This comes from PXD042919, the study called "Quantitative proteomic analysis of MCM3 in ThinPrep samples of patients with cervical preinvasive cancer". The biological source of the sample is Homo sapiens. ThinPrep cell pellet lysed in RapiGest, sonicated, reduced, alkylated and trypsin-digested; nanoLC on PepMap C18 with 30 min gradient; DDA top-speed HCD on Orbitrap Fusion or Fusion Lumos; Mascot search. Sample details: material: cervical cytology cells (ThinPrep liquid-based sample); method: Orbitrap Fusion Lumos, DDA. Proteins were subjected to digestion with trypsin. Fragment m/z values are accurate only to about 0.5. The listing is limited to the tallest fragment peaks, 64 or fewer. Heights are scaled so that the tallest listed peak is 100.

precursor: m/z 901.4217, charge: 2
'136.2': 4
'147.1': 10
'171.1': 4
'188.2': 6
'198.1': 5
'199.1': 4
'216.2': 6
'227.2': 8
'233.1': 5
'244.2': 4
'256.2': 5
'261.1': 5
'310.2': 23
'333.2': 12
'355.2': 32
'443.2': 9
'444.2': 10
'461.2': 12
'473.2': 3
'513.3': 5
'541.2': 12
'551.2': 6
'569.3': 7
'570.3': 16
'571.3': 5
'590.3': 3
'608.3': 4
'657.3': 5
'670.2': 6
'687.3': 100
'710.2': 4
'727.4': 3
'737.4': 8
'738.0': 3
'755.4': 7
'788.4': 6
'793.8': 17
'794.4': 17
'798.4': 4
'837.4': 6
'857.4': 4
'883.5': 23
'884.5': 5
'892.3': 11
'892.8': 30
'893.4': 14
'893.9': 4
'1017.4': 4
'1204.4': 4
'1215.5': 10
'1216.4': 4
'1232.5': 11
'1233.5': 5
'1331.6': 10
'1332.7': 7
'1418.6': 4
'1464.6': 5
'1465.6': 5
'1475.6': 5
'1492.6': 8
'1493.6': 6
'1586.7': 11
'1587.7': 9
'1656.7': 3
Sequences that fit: no reliable match
Precursor neutral mass: 1800.829 Da